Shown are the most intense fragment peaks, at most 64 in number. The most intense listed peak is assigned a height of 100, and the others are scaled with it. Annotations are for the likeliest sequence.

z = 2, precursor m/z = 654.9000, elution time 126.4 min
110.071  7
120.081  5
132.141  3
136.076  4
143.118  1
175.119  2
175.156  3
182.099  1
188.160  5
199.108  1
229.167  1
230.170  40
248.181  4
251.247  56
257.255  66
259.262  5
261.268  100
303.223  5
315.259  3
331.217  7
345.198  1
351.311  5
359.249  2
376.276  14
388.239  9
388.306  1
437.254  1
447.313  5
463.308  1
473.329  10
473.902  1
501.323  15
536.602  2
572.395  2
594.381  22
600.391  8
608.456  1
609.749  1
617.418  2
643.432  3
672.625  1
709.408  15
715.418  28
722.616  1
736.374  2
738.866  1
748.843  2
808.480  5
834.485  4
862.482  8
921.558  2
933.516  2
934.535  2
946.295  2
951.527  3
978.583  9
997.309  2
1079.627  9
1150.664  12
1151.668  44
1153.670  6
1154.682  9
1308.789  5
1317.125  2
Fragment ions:
* 120.081 = Imm-F
* 230.170 = intact tag
* 303.223 = a(1)
* 331.217 = b(1)
* 359.249 = y(1)-NH3
* 376.276 = y(1)
* 388.239 = b(2)
* 447.313 = y(2)
* 473.329 = a(3)
* 501.323 = b(3)
* 572.395 = a(4)
* 594.381 = y(3)
* 600.391 = b(4)
* 709.408 = y(4)
* 715.418 = b(5)
* 808.480 = y(5)
* 862.482 = b(6)
* 921.558 = y(6)
* 933.516 = b(7)
* 978.583 = y(7)
* 1308.789 = precursor
Top hit: (tmt)-TGLVDFAK(tmt) (confident)
Elemental formula: C55[13C]8H103N11[15N]2O16
Precursor mass error: -0.0 ppm
Explained intensity: 36%
Bonds covered: 7 of 7
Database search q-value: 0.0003
From protein: Bifunctional purine biosynthesis protein ATIC (MGAL_10B056765, A0A8B6CPA4)
Protein positions: 16-23

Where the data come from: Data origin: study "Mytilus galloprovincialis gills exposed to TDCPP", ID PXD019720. Material from Mytilus galloprovincialis was analysed. Sample details: run type: fraction series; material: gills; mixed conditions: control, solvent control (acetone) and TDCPP 10 µg/L at 7 and 28 days; extract: high pH reversed-phase peptide fraction; fraction: fraction 6. The protein sample was treated with trypsin for digestion. The data come from LTQ Orbitrap Elite.